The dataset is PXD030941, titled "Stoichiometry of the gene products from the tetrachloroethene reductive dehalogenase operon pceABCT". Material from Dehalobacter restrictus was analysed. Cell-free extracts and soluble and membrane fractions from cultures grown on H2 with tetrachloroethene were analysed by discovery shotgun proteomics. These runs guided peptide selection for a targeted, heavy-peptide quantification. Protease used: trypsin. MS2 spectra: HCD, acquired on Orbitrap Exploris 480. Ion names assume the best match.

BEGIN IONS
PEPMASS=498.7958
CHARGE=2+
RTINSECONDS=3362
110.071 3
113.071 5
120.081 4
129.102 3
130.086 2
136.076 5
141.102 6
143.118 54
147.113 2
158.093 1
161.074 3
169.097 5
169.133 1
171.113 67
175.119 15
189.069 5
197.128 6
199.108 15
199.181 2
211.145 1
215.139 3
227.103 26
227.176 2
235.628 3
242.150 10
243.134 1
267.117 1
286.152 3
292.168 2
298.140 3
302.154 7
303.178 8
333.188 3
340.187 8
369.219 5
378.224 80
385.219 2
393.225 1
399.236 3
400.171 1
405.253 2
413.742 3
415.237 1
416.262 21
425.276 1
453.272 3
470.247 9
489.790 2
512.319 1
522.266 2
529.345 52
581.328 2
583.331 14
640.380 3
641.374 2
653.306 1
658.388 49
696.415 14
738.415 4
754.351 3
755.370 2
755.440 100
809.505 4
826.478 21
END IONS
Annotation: [(141.102, "internal-AP-CO"), (143.118, "a2"), (158.093, "y1-NH3"), (169.097, "internal-AP"), (171.113, "b2"), (175.119, "y1"), (199.108, "internal-PE-CO"), (199.181, "internal-IL-CO"), (215.139, "internal-EI-CO"), (227.103, "internal-PE"), (227.176, "internal-IL"), (242.150, "b3"), (243.134, "internal-EI"), (286.152, "y2-NH3"), (298.140, "internal-APE"), (303.178, "y2"), (340.187, "internal-PEI"), (369.219, "y6-H2O²⁺"), (378.224, "y6²⁺"), (399.236, "y3-NH3"), (413.742, "y7²⁺"), (416.262, "y3"), (453.272, "internal-PEIL"), (489.790, "prec-H2O²⁺"), (512.319, "y4-NH3"), (529.345, "y4"), (581.328, "b6"), (640.380, "y5-H2O"), (658.388, "y5"), (738.415, "y6-NH3"), (755.440, "y6"), (826.478, "y7")]
Leading candidate: GLAPEILQR
Assignment confidence: very high, 99%
Mods: none | Chemical formula: C44H77N13O13 | Monoisotopic mass: 995.5764 Da | Share of listed intensity explained: 83% | Source protein: Putative tRNA (cytidine(34)-2'-O)-methyltransferase (GQ588_09290, A0A857DM93) | Protein positions: 110-118 | Protein's organism: Dehalobacter restrictus | Residues whose order the peaks leave open: G1-L2